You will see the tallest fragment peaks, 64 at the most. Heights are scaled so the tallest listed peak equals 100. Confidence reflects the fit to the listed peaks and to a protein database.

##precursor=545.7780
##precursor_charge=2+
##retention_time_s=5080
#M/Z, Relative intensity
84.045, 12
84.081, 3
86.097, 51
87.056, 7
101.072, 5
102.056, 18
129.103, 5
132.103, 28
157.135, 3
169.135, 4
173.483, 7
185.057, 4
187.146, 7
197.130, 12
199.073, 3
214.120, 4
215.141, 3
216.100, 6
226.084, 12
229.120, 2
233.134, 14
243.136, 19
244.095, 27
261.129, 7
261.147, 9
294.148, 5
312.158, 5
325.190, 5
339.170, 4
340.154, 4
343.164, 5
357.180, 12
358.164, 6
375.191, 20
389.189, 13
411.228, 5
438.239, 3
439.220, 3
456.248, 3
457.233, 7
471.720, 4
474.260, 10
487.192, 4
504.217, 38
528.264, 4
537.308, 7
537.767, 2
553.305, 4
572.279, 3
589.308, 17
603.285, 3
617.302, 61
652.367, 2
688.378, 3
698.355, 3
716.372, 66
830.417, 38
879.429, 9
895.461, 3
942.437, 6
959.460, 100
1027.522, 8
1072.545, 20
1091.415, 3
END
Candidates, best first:
- M[+15.9949]LQDIVNEI (99%)
PTMs: oxidation on M1 | Elemental formula: C46H79N11O17S | Theoretical neutral mass: 1089.5376 Da | Precursor error: +3.5 ppm | Intensity explained: 82% | Precursor neutral mass: 1089.541 Da
What each peak is: 132.103 y1; 261.147 y2; 375.191 y3; 474.260 y4; 261.129 b2; 389.189 b3; 504.217 b4; 617.302 b5; 716.372 b6; 830.417 b7; 959.460 b8; 243.136 y2-H2O; 357.180 y3-H2O; 358.164 y3-NH3; 456.248 y4-H2O; 457.233 y4-NH3; 197.130 b2-CH4SO; 325.190 b3-CH4SO; 487.192 b4-NH3; 553.305 b5-CH4SO; 698.355 b6-H2O; 895.461 b8-CH4SO; 942.437 b8-NH3; 233.134 a2; 589.308 a5; 688.378 a6; 214.120 internal VN; 216.100 internal QD-CO; 229.120 internal DI; 244.095 internal QD; 343.164 internal VNE; 84.045 imm(E-H2O); 86.097 imm(L/I); 87.056 imm(N); 101.072 imm(Q); 102.056 imm(E)

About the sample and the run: Taxon: Homo sapiens. Sample conditions: run type: fraction series; strain: SK-N-MC expressing HLA-A*02:01; material: cells; health: Ewing sarcoma; treatment: untreated; extract: HLA class I peptides (bb7.2 immunoprecipitation); fraction: 7. No protease step here; the peptides were measured undigested. Tandem mass spectra were obtained on Orbitrap Fusion.